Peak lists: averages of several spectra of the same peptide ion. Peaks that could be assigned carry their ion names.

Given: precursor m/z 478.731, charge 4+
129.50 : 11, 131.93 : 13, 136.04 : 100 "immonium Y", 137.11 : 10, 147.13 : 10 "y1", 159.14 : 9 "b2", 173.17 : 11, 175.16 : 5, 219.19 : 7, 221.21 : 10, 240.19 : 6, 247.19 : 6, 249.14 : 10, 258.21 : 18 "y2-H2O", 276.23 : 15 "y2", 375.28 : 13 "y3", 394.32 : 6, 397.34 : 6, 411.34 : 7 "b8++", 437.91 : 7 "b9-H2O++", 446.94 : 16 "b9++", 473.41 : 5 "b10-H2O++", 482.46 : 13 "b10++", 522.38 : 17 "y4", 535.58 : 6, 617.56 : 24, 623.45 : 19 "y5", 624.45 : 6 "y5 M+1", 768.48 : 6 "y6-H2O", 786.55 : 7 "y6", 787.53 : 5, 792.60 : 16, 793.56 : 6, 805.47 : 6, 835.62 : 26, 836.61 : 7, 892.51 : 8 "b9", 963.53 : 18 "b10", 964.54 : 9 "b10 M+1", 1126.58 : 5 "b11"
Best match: SASPHHGFAAYYTFVEK
ID confidence: firm
Intensity explained: 61%
Stretches of unproven order: S1-A2, S3-F8

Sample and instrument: Species of origin: Zea mays. Fragmentation technique: HCD. Expect fragment mass errors of up to 0.5 m/z.